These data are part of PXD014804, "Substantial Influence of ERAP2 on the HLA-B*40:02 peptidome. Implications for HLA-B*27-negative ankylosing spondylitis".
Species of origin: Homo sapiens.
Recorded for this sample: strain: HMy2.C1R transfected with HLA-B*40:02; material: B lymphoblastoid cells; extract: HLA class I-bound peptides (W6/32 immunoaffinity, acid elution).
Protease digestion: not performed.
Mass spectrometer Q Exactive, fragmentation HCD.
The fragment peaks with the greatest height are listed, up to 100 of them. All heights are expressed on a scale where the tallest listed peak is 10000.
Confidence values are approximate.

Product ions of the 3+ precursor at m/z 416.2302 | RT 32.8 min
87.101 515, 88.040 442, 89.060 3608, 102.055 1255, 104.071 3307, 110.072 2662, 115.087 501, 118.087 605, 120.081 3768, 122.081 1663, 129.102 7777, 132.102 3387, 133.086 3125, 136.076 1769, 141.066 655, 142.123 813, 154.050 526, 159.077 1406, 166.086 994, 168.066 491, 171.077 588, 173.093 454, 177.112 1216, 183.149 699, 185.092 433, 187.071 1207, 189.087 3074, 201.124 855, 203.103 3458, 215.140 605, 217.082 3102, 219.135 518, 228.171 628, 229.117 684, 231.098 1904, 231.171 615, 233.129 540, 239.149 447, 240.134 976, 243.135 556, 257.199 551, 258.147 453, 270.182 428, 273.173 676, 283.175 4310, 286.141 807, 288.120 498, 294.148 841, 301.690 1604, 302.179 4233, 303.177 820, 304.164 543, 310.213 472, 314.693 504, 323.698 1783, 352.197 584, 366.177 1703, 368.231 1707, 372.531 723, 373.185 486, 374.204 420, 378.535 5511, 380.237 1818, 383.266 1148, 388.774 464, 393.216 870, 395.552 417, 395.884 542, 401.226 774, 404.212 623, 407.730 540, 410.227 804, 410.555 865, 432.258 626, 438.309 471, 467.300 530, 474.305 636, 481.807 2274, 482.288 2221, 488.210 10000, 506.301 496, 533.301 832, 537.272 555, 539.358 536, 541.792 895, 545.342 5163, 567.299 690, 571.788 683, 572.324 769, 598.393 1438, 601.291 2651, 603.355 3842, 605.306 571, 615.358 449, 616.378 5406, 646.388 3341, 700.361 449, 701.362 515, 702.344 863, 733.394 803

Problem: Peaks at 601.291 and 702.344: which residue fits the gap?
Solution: Gap 101.053: threonine (T), residue mass 101.048.

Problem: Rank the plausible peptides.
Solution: RESDITKERI
Estimated confidence: 99%

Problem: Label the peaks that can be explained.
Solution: D immonium = 88.040, E immonium = 102.055, y1 = 132.102, y4²⁺ = 273.173, y5-H2O²⁺ = 314.693, y5²⁺ = 323.698, b3 = 373.185, y6²⁺ = 380.237, prec-H2O³⁺ = 410.227, prec-NH3³⁺ = 410.555, b4 = 488.210, y9-NH3²⁺ = 537.272, y4 = 545.342, b5 = 601.291, y5 = 646.388, b6 = 702.344

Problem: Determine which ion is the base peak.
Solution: What appears at m/z 488.210 is b4, namely the first 4 residues (RESD), charge 1+.

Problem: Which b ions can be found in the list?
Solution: b3, b4, b5 and b6.

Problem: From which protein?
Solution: T-complex protein 1 subunit alpha (TCP1, P17987), residues 266 to 275.

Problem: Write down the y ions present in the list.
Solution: y1, y4, y5 and y6.